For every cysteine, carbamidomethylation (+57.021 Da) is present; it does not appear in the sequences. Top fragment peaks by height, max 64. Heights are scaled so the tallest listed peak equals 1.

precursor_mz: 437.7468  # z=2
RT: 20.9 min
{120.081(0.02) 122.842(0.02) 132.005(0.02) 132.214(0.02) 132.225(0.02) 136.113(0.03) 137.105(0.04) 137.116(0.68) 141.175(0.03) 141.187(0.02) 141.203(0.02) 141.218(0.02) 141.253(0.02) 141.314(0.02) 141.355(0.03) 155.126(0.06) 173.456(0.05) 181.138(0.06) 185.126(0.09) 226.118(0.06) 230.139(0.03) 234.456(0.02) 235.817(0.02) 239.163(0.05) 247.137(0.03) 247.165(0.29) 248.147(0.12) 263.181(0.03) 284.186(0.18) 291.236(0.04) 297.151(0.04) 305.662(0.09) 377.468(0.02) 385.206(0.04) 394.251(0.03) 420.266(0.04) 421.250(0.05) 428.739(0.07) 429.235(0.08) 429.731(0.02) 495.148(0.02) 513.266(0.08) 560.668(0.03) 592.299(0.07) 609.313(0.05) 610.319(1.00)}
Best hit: QK[Label:13C(6)15N(2)]PQAER[Label:13C(6)15N(4)]
Probability: 0.95
Other candidates: none found
Chemical formula: C23[13C]12H61N7[15N]6O12
Calculated mass: 873.4787 Da
Share of listed intensity explained: 52%
Cleavages seen: 4 of 6
Organism: Homo sapiens
Measured neutral mass: 873.479 Da
Matched peaks:
ion	m/z
y(1)	185.13
internal PQ	226.12
b(2)-H2O	247.17
b(2)-NH3	248.15
y(5)-NH3++	297.15
y(5)++	305.66
y(3)	385.21
parent-H2O++	428.74
parent-NH3++	429.24
y(4)	513.27
y(5)-H2O	592.30
y(5)	610.32

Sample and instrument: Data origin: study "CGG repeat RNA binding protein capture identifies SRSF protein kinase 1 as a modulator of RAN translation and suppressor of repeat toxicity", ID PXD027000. The sample comes from Homo sapiens. Sample conditions: strain: HEK293T; material: cells; extract: FLAG pull-down of PP7-tagged RNA. Proteolysis: trypsin. Instrument: Orbitrap Fusion; fragmentation: HCD.